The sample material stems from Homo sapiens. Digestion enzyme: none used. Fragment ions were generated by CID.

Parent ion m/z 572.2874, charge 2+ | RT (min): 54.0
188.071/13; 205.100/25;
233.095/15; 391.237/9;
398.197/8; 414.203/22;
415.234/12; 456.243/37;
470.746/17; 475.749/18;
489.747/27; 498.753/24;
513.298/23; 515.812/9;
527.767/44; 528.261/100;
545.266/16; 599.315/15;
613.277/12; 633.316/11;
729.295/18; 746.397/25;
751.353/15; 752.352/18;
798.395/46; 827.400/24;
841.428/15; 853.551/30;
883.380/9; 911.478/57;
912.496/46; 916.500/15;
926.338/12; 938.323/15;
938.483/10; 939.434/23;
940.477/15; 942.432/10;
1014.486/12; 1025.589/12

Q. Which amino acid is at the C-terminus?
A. The residue is phenylalanine (F).

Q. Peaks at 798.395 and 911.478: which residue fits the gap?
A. The gap is 113.083, which matches leucine or isoleucine (L/I), residue mass 113.084.

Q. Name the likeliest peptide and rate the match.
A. TMLGKFYHF
ID confidence: 0.99

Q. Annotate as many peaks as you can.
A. 205.10 = a2, 233.10 = b2, 456.24 = y7++, 489.75 = b8++, 613.28 = y4, 798.40 = y6, 841.43 = b7, 911.48 = y7

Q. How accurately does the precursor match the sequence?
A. Since the calculated m/z is 572.2864, the error works out to +1.7 ppm.